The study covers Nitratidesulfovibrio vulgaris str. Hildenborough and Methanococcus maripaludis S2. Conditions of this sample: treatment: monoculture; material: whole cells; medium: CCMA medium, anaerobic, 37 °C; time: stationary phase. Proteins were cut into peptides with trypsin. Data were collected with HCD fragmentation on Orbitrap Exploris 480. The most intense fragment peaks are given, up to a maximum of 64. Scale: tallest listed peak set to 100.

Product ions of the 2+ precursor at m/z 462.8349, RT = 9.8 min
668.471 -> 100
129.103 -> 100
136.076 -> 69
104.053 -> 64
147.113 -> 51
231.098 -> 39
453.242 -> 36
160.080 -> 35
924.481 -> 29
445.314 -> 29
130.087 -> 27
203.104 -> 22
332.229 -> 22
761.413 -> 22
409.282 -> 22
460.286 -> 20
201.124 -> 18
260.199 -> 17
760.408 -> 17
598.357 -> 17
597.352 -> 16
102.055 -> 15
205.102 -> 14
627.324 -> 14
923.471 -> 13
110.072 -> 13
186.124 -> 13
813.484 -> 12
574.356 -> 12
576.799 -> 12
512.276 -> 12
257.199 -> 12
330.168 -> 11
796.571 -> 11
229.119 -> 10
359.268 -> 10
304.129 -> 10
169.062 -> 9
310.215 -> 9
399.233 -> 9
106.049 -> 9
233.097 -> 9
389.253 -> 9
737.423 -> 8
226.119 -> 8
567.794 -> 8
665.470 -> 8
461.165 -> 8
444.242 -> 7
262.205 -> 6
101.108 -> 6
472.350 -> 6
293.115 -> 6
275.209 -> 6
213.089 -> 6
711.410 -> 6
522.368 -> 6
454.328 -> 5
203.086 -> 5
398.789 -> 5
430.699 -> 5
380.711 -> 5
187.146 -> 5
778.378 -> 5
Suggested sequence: KKPVIVLK (prob. 99%)
PTMs: none | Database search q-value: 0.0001 | Neutral mass: 923.655 Da | Order not fixed by the main ion series: P3-V4
Peak identities: a1 at 101.108, y1-H2O at 129.103, y1-NH3 at 130.087, y1 at 147.113, b2 at 257.199, y2 at 260.199, int PVI at 310.215, y3 at 359.268, y7^2 at 398.789, int PVIV at 409.282, precursor-NH3^2 at 454.328, y4 at 472.350, int PVIVL at 522.368, b6 at 665.470, y6 at 668.471, y7 at 796.571
Likely interfering peptide: EGYELGKK (2+, m/z 462.25): y2 at 275.209, y3 at 332.229, y4 at 445.314, y5 at 574.356, y6 at 737.423